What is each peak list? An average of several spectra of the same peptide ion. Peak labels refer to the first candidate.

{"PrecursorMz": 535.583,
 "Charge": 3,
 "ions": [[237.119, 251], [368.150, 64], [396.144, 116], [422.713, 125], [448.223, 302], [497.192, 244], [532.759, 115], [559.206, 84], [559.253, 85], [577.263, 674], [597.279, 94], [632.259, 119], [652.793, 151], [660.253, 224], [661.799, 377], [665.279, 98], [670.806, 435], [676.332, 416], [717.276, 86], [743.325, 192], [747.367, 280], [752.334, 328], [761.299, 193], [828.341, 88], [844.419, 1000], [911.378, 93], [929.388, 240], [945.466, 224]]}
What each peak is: 448.223 = y3 +WSR, 577.263 = y4 +E, 676.332 = y5 +V, 747.367 = y6 +A, 844.419 = y7 +P, 422.713 = y7²⁺, 945.466 = y8 +T, 670.806 = y11²⁺ +EEH, 752.334 = y12²⁺ +Y, 660.253 = b5, 761.299 = b6 +T, 929.388 = b8 +PA, 559.253 = y4-H2O, 532.759 = y9-H2O²⁺, 597.279 = y10-H2O²⁺, 661.799 = y11-H2O²⁺, 743.325 = y12-H2O²⁺, 911.378 = b8-H2O, 237.119 = a2, 632.259 = a5, 368.150 = int(EHT), 396.144 = int(EEH), 497.192 = int(EEHT), 559.206 = int(YEEH)
Best candidate: TYEEHTPAVEWSR
Estimated probability: 99%
Mods: none | Calculated monoisotopic mass: 1603.7267 Da | Matched intensity: 94% | Residues whose order the peaks leave open: E3-H5, W11-R13

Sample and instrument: Sample from Zea mays. How were the ions fragmented? By CID.